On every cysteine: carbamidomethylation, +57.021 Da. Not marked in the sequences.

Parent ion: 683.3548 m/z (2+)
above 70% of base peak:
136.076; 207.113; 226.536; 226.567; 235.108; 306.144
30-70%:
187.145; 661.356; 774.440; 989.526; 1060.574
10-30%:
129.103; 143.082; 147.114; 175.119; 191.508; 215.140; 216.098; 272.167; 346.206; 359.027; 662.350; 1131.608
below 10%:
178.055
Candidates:
#1 AYAASQLSDLAQK	99%
Formula: C59H96N16O21
Error: +1.1 ppm
Intensity explained: 66%
Bond coverage: 7 of 12
From protein: COP9 signalosome complex subunit 5 (FOMPIDRAFT_1025013, S8E1W2)
Location: 259-271
Precursor neutral mass: 1364.695 Da
Residues whose order the peaks leave open: A1-Y2, S5-Q6, S8-L10, A11-Q12
Fragment assignments: y1-H2O (129.103), imm(Y) (136.076), int. AA (143.082), y1 (147.114), a2 (207.113), int. SQ (216.098), b2 (235.108), b3 (306.144), y3 (346.206), y6 (661.356), y7 (774.440), y9 (989.526), y10 (1060.574), y11 (1131.608)

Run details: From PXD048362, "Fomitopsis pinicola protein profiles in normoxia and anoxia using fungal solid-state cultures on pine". The sample derives from Fomitopsis pinicola. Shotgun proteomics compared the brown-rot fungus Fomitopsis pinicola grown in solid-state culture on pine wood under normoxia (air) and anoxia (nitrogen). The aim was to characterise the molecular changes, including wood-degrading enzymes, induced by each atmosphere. Enzyme used for proteolysis: trypsin. Mass spectrometer: Orbitrap Exploris 480.